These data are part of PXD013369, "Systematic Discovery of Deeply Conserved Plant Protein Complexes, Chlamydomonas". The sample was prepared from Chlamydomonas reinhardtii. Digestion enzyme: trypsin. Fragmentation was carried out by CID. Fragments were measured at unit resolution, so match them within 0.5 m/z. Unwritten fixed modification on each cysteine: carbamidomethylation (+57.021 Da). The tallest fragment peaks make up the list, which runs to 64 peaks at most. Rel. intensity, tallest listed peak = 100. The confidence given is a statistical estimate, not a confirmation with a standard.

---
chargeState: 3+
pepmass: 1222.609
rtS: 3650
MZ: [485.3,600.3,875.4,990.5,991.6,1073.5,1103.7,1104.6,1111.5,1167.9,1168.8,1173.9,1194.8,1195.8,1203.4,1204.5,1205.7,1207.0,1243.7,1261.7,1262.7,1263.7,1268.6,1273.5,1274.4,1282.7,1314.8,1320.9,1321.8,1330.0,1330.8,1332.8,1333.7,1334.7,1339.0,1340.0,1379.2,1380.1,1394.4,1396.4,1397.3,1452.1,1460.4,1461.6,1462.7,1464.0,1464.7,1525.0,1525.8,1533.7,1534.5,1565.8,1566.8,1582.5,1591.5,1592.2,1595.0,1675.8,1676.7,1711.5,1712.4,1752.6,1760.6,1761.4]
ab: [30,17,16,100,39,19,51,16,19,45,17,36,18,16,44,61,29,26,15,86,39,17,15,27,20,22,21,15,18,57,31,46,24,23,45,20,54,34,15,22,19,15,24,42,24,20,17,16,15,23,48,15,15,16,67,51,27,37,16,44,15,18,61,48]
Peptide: FFIAGGFAFVHPNGVADICALEAGTLDQFDPAAVK, 0.90
Mods: only the fixed ones; Chemical formula: C170H249N41O48S; Protein's organism: Chlamydomonas reinhardtii; Precursor neutral mass: 3664.805 Da
Interpreted peaks: y(5) (485.3) | y(6) (600.3) | y(8) (875.4) | y(9) (990.5) | y(9) isotope (991.6) | y(10) (1103.7) | y(10) isotope (1104.6) | b(22)^2+ (1167.9) | y(34)^3+ (1173.9) | b(23)^2+ (1203.4) | y(11) (1204.5) | y(11) isotope (1205.7) | y(12)-18 (1243.7) | y(12) (1261.7) | y(12) isotope (1262.7) | y(13)-18 (1314.8) | y(13) (1332.8) | y(13) isotope (1333.7) | b(26)^2+ (1339.0) | b(27)^2+ (1396.4) | b(28)^2+ (1460.4) | y(14) (1461.6) | b(29)-18^2+ (1525.0) | b(29)^2+ (1533.7) | y(30)^2+ (1565.8) | b(30)-18^2+ (1582.5) | b(30)^2+ (1591.5) | b(32)^2+ (1675.8) | b(34)^2+ (1760.6)